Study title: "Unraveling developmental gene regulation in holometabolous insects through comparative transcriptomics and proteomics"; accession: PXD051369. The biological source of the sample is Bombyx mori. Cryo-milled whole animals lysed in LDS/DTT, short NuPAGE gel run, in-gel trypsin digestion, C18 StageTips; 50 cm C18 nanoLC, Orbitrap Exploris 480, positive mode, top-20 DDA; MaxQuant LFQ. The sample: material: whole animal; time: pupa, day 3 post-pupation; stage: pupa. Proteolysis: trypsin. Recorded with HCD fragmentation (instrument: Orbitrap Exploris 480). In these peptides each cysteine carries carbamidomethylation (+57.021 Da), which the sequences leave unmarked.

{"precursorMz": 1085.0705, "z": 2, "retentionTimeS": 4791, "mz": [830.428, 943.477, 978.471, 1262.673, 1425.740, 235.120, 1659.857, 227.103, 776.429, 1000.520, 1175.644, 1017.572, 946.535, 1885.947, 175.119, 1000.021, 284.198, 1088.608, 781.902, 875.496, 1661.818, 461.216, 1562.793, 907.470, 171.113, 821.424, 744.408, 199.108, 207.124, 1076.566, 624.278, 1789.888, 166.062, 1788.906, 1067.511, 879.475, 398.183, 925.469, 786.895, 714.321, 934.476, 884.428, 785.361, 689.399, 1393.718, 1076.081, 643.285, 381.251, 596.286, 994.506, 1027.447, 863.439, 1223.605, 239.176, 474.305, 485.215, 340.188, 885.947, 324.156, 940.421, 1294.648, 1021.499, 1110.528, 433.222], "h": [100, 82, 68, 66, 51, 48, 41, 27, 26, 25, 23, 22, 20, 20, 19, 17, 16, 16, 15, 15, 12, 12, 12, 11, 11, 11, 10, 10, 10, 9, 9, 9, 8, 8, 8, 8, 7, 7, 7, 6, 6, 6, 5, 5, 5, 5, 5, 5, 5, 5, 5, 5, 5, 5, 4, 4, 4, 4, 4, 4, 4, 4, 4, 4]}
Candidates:
1. GLLPEPHYSSAAAVSSQSIVR, probability 0.99
Cleavages seen: 16 of 20
Fragment assignments: {"175.119": "y1", "474.305": "y4", "689.399": "y6", "776.429": "y7", "875.496": "y8", "946.535": "y9", "1017.572": "y10", "1088.608": "y11", "1175.644": "y12", "1262.673": "y13", "1425.740": "y14", "1562.793": "y15", "781.902": "y15^2", "1659.857": "y16", "830.428": "y16^2", "1788.906": "y17", "1885.947": "y18", "943.477": "y18^2", "1000.021": "y19^2", "171.113": "b2", "284.198": "b3", "381.251": "b4", "744.408": "b7", "907.470": "b8", "994.506": "b9", "1223.605": "b12", "1294.648": "b13", "1393.718": "b14", "821.424": "y16-H2O^2", "885.947": "y17-H2O^2", "934.476": "y18-H2O^2", "879.475": "a8", "1076.566": "precursor-NH3^2", "199.108": "int(PE-CO)", "207.124": "int(PH-CO)", "227.103": "int(PE)", "235.120": "int(PH)", "324.156": "int(PEP)", "340.188": "int(LPE)", "398.183": "int(PHY)", "461.216": "int(PEPH)", "485.215": "int(PHYS)", "624.278": "int(PEPHY)", "643.285": "int(PHYSSA)", "1000.520": "y19^2+i"}